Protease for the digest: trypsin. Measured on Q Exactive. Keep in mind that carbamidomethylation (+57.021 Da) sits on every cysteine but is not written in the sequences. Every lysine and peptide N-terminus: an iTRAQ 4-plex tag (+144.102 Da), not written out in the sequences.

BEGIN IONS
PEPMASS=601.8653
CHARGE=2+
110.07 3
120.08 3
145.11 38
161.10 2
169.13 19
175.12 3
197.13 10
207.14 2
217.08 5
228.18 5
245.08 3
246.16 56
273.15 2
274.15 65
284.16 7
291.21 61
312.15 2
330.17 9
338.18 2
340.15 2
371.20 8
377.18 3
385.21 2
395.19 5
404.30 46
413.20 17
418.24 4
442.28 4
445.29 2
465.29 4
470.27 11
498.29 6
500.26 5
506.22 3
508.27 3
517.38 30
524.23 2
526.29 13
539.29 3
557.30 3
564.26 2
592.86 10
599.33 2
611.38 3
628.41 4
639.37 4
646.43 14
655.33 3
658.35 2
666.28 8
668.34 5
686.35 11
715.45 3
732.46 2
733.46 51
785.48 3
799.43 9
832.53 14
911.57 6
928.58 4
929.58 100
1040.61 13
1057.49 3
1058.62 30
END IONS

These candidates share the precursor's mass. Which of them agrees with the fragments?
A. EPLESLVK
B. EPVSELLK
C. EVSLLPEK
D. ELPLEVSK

B, i.e. EPVSELLK.

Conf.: 99%
Peak assignments: 291.21: y1; 404.30: y2; 517.38: y3; 646.43: y4; 733.46: y5; 832.53: y6; 929.58: y7; 465.29: y7++; 274.15: b1; 371.20: b2; 470.27: b3; 557.30: b4; 686.35: b5; 799.43: b6; 628.41: y4-H2O; 715.45: y5-H2O; 911.57: y7-H2O; 539.29: b4-H2O; 668.34: b5-H2O; 246.16: a1; 442.28: a3; 658.35: a5; 592.86: parent-H2O++; 169.13: PV-CO internal; 197.13: PV internal; 217.08: SE internal; 284.16: PVS internal; 312.15: SEL-H2O internal; 330.17: SEL internal; 413.20: PVSE internal; 526.29: PVSEL internal; 639.37: PVSELL internal; 145.11: tag ion